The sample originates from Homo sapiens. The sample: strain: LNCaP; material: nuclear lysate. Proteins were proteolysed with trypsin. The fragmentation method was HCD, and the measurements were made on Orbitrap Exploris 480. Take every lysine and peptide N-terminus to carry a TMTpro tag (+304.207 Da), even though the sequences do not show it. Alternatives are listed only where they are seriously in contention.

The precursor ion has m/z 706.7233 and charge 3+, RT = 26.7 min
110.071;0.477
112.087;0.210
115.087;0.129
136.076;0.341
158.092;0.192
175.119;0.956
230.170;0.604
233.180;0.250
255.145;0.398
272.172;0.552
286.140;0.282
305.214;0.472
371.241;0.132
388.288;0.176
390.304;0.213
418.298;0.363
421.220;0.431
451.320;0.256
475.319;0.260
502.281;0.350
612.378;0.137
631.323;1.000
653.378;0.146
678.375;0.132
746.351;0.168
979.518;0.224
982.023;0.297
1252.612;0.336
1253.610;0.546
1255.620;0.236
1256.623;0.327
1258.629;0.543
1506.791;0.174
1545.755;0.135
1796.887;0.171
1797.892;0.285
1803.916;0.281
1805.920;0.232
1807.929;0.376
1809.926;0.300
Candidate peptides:
  LGHAEQKDEMVPR 99%
Molecular formula: C79[13C]14H154N22[15N]4O27S; Calculated monoisotopic mass: 2117.1549 Da; Matched intensity: 46%; Protein: Protein RCC2 (RCC2, Q9P258); Location: 362-374; Species: Homo sapiens; Order taken from the database: A4-K7
Peak identities: 175.119: y1 +R; 272.172: y2 +P; 371.241: y3 +V; 502.281: y4 +M; 631.323: y5 +E; 746.351: y6 +D; 1506.791: y10; 418.298: b1 +L; 475.319: b2 +G; 612.378: b3 +H; 158.092: y1-NH3; 255.145: y2-NH3; 390.304: a1; 110.071: H immonium; 112.087: R-NH3 immonium; 305.214: cleaved tag